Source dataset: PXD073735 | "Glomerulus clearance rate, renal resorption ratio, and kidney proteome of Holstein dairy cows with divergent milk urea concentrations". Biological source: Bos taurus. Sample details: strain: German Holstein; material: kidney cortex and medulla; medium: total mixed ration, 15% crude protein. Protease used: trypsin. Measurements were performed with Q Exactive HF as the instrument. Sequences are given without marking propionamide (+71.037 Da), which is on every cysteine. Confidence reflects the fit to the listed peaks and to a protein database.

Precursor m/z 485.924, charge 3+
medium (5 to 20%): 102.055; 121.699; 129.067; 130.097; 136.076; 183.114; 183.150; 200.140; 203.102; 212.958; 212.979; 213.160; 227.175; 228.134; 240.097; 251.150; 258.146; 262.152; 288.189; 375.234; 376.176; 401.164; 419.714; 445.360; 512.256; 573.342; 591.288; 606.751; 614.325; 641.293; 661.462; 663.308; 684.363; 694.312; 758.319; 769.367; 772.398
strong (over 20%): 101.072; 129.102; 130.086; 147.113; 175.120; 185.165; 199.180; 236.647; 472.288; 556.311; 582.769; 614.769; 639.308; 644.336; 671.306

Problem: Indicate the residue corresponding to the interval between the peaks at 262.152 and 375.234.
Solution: The step is 113.082; leucine or isoleucine (L/I) has residue mass 113.084 and matches it.

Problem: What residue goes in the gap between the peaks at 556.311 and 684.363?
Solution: Gap of 128.052 observed, consistent with residue mass 128.059 for glutamine (Q).

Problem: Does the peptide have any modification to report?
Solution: None.

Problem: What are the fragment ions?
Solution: 101.072 is imm(Q), 102.055 is imm(E), 175.120 is y1+, 228.134 is y4-NH3++, 236.647 is y4++, 262.152 is y2+, 375.234 is y3+, 472.288 is y4+, 556.311 is b6+, 644.336 is y6+, 684.363 is b7+, 772.398 is y7+

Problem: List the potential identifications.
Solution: KVAEGAQQGDPLSR
Reliability: 99%
Other possibilities: none found

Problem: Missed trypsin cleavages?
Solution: Cleavage did not occur after K1; the total is 1.